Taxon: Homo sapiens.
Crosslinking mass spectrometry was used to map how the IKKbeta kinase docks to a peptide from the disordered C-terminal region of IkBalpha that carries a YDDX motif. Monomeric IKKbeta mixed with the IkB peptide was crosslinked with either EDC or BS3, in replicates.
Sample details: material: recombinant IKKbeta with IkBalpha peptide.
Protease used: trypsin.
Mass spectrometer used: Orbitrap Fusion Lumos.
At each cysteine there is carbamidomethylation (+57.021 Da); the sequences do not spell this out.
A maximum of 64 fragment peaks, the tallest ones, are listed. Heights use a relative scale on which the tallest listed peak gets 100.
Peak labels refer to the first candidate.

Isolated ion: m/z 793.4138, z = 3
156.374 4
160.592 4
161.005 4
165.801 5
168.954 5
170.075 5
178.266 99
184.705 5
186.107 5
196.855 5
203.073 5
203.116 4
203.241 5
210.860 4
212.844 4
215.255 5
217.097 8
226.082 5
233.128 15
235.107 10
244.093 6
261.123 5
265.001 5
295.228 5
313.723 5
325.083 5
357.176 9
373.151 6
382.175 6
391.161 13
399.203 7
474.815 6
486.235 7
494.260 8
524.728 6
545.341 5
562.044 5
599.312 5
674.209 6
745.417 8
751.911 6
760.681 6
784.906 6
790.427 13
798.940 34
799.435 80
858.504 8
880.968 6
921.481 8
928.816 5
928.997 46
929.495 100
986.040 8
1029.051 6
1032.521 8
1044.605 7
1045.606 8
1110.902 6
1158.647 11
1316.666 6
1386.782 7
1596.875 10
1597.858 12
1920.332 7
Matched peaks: y(4)+ at 545.341 | y(6)+ at 745.417 | y(7)+ at 858.504 | y(9)+ at 1044.605 | y(10)+ at 1158.647 | y(14)+ at 1596.875 | y(14)++ at 798.940 | y(16)++ at 928.997 | y(18)++ at 1029.051 | b(2)+ at 235.107 | y(14)-NH3++ at 790.427 | b(2)-H2O+ at 217.097 | b(4)-H2O+ at 391.161 | y(16)++ M+1 at 929.495 | y(9)+ M+1 at 1045.606
Best candidate: FSSSLPYPNNLNSVLAERLEK - 90%
Mods: none
Chemical formula: C106H168N28O34
Calculated mass: 2377.2278 Da
Cleavages seen: 9 of 20
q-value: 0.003
Order not shown by the fragments: F1-S2, S4-L5, P6-Y7, P8-L11, S13-V14, A16-E17, R18-K21